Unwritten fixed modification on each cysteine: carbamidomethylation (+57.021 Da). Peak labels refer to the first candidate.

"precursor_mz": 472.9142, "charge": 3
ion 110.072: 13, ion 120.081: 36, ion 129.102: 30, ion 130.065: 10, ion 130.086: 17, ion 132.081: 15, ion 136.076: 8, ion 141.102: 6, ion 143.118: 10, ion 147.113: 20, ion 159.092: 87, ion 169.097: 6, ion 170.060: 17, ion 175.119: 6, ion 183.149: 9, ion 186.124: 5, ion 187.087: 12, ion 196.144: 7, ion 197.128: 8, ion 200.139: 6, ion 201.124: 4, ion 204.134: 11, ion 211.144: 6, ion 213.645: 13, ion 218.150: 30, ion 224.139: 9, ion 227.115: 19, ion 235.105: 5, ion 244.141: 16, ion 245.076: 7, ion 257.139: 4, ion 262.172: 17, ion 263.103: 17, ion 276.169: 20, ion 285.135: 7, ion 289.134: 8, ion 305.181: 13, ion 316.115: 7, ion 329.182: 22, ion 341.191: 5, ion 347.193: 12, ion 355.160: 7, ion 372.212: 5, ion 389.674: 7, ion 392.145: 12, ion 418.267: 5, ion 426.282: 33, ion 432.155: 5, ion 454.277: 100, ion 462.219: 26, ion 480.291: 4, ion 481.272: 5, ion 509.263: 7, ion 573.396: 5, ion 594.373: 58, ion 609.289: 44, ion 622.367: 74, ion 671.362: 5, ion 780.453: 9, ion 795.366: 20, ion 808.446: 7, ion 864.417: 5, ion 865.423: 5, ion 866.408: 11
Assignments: imm F = 120.081, y1-H2O+ = 129.102, y1-NH3+ = 130.086, internal PA-CO = 141.102, y1+ = 147.113, imm W = 159.092, internal PA = 169.097, internal PL-CO = 183.149, y2-H2O+ = 200.139, y2-NH3+ = 201.124, internal PL = 211.144, y2+ = 218.150, b2-NH3+ = 227.115, b2+ = 244.141, internal DE = 245.076, internal FD = 263.103, b5++ = 276.169, internal DEA = 316.115, y3-H2O+ = 329.182, b3+ = 341.191, y3+ = 347.193, y6-NH3++ = 389.674, internal FDE = 392.145, a4+ = 426.282, b4+ = 454.277, y4+ = 462.219, a6+ = 594.373, y5+ = 609.289, b6+ = 622.367, a7+ = 780.453, y6+ = 795.366, b7+ = 808.446, y7+ = 866.408
ID: SRPLPAWFDEAK
P(correct): 99%
Chemical formula: C66H97N17O18; Calculated mass: 1415.7197 Da; Intensity explained: 75%; Cleavages seen: 10 of 11; Source protein: Tissue alpha-L-fucosidase (FUCA1, P04066); Protein's organism: Homo sapiens; Observed mass: 1415.721 Da; Stretches of unproven order: S1-R2

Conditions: The sample is from Homo sapiens. Fragmented using HCD.